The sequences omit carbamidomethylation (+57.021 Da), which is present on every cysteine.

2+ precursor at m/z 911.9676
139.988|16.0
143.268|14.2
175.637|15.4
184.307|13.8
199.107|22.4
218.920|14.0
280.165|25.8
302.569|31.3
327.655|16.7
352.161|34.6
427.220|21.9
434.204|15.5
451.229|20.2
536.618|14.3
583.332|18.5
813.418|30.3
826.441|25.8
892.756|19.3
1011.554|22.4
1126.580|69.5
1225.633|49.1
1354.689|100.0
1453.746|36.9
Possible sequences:
1) GNPTVEVDVVTETGLHR: almost certain
Elemental formula: C77H127N23O28
Theoretical neutral mass: 1821.9221 Da
Precursor mass error: -0.8 ppm
Intensity explained: 70%
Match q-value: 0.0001
Source protein: Enolase (ASPBRDRAFT_129036, A0A1L9UGE4)
Residues: 16-32
Organism: Aspergillus brasiliensis
Observed mass: 1821.921 Da
Order taken from the database: G1-N2, P3-T4, T11-E12, T13-R17
What each peak is: y5 at 583.332, y7 at 813.418, y9 at 1011.554, y10 at 1126.580, y11 at 1225.633, y12 at 1354.689, y13 at 1453.746, y15^2+ at 826.441, b4-H2O at 352.161, b5-H2O at 451.229, internal PT at 199.107, internal PTVE at 427.220

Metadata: Organism(s): Aspergillus brasiliensis CBS 101740. Sample conditions: strain: CBS 101740; material: conidia; treatment: untreated control; dose: 0 J/cm2. Digestion was done with trypsin. Run on Q Exactive HF.